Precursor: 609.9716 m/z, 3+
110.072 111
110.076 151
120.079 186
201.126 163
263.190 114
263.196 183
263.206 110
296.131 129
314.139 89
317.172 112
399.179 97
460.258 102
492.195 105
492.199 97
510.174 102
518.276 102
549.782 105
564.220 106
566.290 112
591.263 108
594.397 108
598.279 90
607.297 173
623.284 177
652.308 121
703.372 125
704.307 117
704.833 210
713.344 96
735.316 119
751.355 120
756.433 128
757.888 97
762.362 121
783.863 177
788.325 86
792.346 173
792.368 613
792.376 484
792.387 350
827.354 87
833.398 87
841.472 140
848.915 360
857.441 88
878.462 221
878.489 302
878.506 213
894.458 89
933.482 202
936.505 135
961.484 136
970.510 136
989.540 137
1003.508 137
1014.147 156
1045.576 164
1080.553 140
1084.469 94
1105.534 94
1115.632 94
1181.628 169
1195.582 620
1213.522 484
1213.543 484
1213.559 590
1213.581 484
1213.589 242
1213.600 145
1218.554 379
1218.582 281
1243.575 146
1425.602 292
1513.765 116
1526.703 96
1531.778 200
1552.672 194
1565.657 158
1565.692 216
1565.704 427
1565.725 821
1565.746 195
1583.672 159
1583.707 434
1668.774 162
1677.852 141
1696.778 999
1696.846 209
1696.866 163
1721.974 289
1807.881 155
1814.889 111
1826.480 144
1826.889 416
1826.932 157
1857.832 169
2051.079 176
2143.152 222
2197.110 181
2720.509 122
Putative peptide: ENEHIRATFDPDTGLL (confidence 99%)
Modifications: none | Formula: C79H122N22O28 | Calculated monoisotopic mass: 1826.8799 Da | Precursor error: +7.1 ppm | Intensity explained: 33% | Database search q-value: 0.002 | Taxon: Homo sapiens | Observed mass: 1826.893 Da
Fragment assignments:
110.072  immonium H
120.079  immonium F
296.131  int. PDT-H2O
314.139  int. PDT
492.195  b4-H2O
510.174  b4
518.276  y5
549.782  b9(2+)
598.279  b10-H2O(2+)
607.297  b10(2+)
623.284  b5
704.307  b12-H2O(2+)
704.833  b12-NH3(2+)
713.344  b12(2+)
762.362  b6-NH3
783.863  b14-NH3(2+)
792.368  b14(2+)
833.398  b7-NH3
848.915  b15(2+)
933.482  b8-H2O
1080.553  b9-H2O
1195.582  b10-H2O
1213.559  b10
1425.602  b12
1526.703  b13
1565.692  b14-H2O
1583.707  b14
1696.778  b15

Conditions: The biological source of the sample is Homo sapiens. Recorded for this sample: run type: fraction series; strain: IHW09063; material: HLA-homozygous B lymphoblastoid cells; medium: RPMI with 15% fetal bovine serum and sodium pyruvate; extract: HLA-DQ-bound peptides (SPVL3 antibody affinity eluate); fraction: RP-HPLC fraction 22. The samples were not digested with a protease. Acquisition instrument: TripleTOF 5600.